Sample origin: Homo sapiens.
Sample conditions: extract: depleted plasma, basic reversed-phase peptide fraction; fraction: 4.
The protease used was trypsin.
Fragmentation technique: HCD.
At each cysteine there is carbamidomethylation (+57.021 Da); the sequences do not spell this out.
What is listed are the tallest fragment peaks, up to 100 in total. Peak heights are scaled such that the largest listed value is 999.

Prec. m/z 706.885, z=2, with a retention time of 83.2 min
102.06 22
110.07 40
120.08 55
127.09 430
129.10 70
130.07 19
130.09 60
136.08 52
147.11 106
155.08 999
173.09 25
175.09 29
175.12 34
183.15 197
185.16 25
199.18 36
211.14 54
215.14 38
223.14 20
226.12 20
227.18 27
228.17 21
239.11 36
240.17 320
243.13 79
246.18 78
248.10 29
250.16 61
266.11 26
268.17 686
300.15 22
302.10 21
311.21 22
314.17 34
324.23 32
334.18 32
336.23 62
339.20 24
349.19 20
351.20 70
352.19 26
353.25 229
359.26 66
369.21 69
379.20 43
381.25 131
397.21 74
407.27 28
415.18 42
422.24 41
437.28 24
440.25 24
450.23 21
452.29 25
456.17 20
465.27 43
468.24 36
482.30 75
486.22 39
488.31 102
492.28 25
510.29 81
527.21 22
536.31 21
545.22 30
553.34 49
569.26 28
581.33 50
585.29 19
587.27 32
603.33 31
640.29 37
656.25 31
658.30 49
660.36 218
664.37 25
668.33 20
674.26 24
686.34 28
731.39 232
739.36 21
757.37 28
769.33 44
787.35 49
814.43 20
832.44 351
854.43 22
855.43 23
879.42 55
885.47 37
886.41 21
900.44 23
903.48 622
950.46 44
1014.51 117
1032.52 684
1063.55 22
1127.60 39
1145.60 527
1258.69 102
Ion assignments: b_2 at 155.08; b_3 at 268.17; y_10 at 1032.52; y_9 at 903.48; y_11 at 1145.60; a_2 at 127.09; y_8 at 832.44; a_3 at 240.17; y_7 at 731.39; a_4 at 353.25; y_6 at 660.36; internal-PI-28 at 183.15; b_4 at 381.25; y_10-18 at 1014.51; y_1 at 147.11; y_4 at 488.31; y_12 at 1258.69; b_5 at 510.29; internal-LE at 243.13; y_2 at 246.18; a_5 at 482.30; y_1-18 at 129.10; y_3 at 359.26; b_3-18 at 250.16; y_1-17 at 130.09; internal-PI at 211.14; b_6 at 581.33; a_6 at 553.34; internal-GDEL at 415.18; y_11-18 at 1127.60; internal-LE-28 at 215.14; y_9-18 at 885.47; internal-IL-28 at 199.18; internal-LEA at 314.17; internal-PIL at 324.23; y_5 at 603.33; internal-IL at 227.18; b_7-18 at 664.37; b_5-18 at 492.28; internal-AT at 173.09; E immonium at 102.06; y_2-18 at 228.17; internal-GDE at 302.10; y_8-18 at 814.43
Rank 1: GPILEATAGDELVK, probability 99%
Explained intensity: 80%; Precursor neutral mass: 1411.755 Da; Residues the ladder does not order: G1-P2